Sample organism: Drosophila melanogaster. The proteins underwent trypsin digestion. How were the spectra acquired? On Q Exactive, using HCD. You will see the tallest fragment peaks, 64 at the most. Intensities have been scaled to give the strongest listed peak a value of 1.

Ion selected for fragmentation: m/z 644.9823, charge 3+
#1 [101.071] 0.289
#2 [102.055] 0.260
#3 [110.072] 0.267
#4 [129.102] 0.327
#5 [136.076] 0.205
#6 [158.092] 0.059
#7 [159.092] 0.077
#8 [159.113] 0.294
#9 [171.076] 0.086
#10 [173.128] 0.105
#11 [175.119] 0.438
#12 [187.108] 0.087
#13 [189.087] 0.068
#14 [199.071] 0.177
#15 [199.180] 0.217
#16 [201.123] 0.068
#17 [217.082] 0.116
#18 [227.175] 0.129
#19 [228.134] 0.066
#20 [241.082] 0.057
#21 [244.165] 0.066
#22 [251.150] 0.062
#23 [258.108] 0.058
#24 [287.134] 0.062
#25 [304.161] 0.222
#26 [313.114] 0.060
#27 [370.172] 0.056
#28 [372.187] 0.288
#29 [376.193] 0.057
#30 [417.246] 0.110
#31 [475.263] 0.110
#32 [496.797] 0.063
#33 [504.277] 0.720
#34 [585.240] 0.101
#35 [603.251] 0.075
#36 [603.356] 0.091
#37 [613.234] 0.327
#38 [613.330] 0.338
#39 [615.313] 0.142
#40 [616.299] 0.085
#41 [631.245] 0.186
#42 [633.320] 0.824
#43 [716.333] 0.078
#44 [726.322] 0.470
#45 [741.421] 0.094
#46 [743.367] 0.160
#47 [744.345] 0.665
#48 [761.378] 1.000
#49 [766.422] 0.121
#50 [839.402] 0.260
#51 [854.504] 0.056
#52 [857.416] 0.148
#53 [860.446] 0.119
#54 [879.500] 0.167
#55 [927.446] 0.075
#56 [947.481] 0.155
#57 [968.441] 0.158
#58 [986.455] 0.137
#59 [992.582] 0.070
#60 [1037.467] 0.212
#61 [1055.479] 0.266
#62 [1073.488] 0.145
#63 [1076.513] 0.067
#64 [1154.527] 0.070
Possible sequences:
1) ESNYHLLESVQESLER | 0.99
Mods: none | Elemental formula: C82H129N23O31 | Calculated mass: 1931.9225 Da | Precursor error: +1.3 ppm | Explained intensity: 75% | Bond coverage: 11 of 15 | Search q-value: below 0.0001 | From protein: Isoform C of Glutamate dehydrogenase, mitochondrial (Gdh, P54385-2) | Species: Drosophila melanogaster | Observed mass: 1931.925 Da | Order taken from the database: E1-S2, N3-H5
Ion assignments:
- 101.07: immonium Q
- 102.06: a(1)
- 110.07: immonium H
- 136.08: immonium Y
- 158.09: y(1)-NH3
- 159.11: int. SV-CO
- 173.13: int. SL-CO
- 175.12: y(1)
- 187.11: int. SV
- 189.09: a(2)
- 199.07: b(2)-H2O
- 199.18: int. LL-CO
- 201.12: int. SL
- 217.08: b(2)
- 227.18: int. LL
- 228.13: int. VQ
- 251.15: int. HL
- 258.11: int. QE
- 287.13: y(2)-NH3
- 304.16: y(2)
- 313.11: b(3)-H2O
- 372.19: y(6)-H2O(2+)
- 417.25: y(3)
- 504.28: y(4)
- 603.25: a(5)
- 613.23: b(5)-H2O
- 615.31: y(5)-H2O
- 616.30: y(5)-NH3
- 631.25: b(5)
- 633.32: y(5)
- 726.32: b(6)-H2O
- 743.37: y(6)-H2O
- 761.38: y(6)
- 839.40: b(7)-H2O
- 857.42: b(7)
- 860.45: y(7)
- 947.48: y(8)
- 968.44: b(8)-H2O
- 986.46: b(8)
- 1055.48: b(9)-H2O
- 1073.49: b(9)
- 1076.51: y(9)